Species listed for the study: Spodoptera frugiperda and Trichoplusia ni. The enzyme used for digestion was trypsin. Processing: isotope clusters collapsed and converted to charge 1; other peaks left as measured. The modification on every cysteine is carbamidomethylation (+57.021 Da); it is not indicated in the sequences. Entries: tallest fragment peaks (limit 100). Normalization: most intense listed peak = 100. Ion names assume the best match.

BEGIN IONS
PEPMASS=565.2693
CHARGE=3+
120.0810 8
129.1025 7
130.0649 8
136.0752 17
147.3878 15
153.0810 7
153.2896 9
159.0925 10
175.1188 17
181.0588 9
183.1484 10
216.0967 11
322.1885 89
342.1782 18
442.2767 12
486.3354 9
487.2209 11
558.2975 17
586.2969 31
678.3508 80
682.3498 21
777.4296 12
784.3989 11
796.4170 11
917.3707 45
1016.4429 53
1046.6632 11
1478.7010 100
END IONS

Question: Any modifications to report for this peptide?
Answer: Yes - deamidation on N3.

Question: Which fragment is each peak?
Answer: imm F at 120.0810, y2-NH3²⁺ at 153.0810, imm W at 159.0925, y1 at 175.1188, b2 at 216.0967, y2 at 322.1885, y5 at 678.3508, y10²⁺ at 682.3498, y6 at 777.4296, b7 at 917.3707, b8 at 1016.4429, y11 at 1478.7010

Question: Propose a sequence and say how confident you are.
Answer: SQN(deam)ERDWVLQDFR (0.98)

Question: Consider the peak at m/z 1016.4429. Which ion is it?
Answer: m/z 1016.4429 = b8; the first 8 residues (SQNERDWV), charge 1+.

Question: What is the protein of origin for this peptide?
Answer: RNA helicase (LOC118273073, A0A9R0D9X5, Spodoptera frugiperda), residues 390 to 402 (shared; other genes: 1).

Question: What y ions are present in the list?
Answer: y1, y2, y5, y6, y10 and y11.